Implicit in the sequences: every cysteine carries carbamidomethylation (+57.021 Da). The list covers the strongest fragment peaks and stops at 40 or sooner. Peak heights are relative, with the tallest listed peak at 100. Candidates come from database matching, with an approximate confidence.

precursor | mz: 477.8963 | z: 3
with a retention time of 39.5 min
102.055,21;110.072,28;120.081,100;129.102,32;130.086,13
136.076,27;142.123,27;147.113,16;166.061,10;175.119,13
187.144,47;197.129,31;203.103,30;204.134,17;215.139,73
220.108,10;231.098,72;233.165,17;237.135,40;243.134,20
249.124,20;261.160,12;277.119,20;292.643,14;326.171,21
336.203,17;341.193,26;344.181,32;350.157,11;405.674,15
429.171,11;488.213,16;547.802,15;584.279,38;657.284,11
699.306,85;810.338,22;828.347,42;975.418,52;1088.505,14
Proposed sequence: ITEIFEDGGEHGK (prob. 99%)
Modifications: none | Explained intensity: 84% | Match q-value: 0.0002 | Observed mass: 1430.667 Da | Residues whose order the peaks leave open: I1-T2, G8-E10
Assignments:
147.113 → y1+
204.134 → y2+
341.193 → y3+
584.279 → y6+
292.643 → y6++
699.306 → y7+
350.157 → y7++
828.347 → y8+
975.418 → y9+
488.213 → y9++
1088.505 → y10+
215.139 → b2+
344.181 → b3+
129.102 → y1-H2O+
130.086 → y1-NH3+
810.338 → y8-H2O+
405.674 → y8-H2O++
197.129 → b2-H2O+
326.171 → b3-H2O+
187.144 → a2+
203.103 → TE-CO internal
231.098 → TE internal
233.165 → IF-CO internal
243.134 → EI internal
249.124 → FE-CO internal
261.160 → IF internal
277.119 → FE internal
102.055 → immonium E
110.072 → immonium H
120.081 → immonium F

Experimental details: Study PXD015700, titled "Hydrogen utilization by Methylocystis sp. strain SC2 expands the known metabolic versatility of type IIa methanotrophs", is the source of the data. The sample derives from Methylocystis hydrogenophila. The sample: strain: SC2; material: cells. Digestion enzyme: trypsin. The peptides were measured on Q Exactive.